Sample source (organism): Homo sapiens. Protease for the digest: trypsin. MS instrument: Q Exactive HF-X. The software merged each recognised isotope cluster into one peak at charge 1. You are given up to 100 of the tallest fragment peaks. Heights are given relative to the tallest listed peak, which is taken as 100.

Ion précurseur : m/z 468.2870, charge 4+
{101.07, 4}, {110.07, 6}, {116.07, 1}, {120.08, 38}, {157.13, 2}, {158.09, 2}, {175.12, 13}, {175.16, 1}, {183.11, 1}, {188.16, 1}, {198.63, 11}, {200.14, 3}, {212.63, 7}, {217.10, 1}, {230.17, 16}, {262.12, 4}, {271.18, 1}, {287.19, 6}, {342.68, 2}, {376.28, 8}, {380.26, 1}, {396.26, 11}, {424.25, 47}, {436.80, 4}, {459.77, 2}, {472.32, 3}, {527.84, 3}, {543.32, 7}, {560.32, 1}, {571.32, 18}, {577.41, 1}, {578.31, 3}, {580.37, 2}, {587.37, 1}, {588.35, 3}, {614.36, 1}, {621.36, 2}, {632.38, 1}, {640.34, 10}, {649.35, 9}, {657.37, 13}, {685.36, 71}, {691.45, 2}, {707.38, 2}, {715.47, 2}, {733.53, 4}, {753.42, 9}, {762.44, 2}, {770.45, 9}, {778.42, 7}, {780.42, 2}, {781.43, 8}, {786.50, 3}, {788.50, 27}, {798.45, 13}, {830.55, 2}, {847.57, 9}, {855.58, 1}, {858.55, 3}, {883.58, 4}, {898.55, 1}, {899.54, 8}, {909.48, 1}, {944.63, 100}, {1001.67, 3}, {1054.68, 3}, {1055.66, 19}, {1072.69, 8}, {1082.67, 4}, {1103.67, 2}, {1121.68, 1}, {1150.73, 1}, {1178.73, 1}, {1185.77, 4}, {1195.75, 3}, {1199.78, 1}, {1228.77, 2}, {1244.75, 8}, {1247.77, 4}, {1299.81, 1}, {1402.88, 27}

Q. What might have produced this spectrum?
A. [+229.1629]-GHFNIQPNK[+229.1629]K[+229.1629]
Confidence: near certain

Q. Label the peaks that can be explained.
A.
944.63 y4
685.36 b4
424.25 b2
120.08 immonium F
1055.66 y5-17
571.32 b3
230.17 whole tag
657.37 a4
798.45 b5
396.26 a2
770.45 a5
847.57 y3
376.28 y1
1072.69 y5
212.63 b2^2
543.32 a3
287.19 b1
110.07 immonium H
262.12 int(FN)
101.07 immonium Q
1185.77 y6
733.53 y2
830.55 y3-17
1299.81 y7
909.48 b6-17

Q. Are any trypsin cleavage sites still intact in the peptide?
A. Cleavage did not occur after K9; the total is 1.

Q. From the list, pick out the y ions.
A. y1, y2, y3, y4, y5, y6 and y7.

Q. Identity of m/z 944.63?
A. Peak at m/z 944.63, assigned y4: the last 4 residues (PNKK), charge 1+.